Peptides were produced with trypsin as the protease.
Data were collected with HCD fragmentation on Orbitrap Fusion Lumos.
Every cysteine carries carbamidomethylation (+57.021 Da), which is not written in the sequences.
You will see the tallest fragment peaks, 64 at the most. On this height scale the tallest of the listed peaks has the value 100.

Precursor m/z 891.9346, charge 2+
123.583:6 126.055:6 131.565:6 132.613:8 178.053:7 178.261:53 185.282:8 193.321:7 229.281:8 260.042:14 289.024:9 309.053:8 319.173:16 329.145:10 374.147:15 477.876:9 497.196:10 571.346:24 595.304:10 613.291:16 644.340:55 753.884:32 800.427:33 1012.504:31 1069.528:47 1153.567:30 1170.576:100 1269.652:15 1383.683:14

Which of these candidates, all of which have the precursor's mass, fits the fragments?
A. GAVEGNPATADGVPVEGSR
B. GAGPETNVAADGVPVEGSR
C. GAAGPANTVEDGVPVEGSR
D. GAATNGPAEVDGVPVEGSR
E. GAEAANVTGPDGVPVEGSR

E, i.e. GAEAANVTGPDGVPVEGSR.

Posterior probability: 99%
Ion assignments: 319.17 y3; 329.15 b4; 497.20 b6-NH3; 613.29 b7; 644.34 y6; 800.43 y8; 1012.50 y10; 1069.53 y11; 1170.58 y12; 1269.65 y13; 1383.68 y14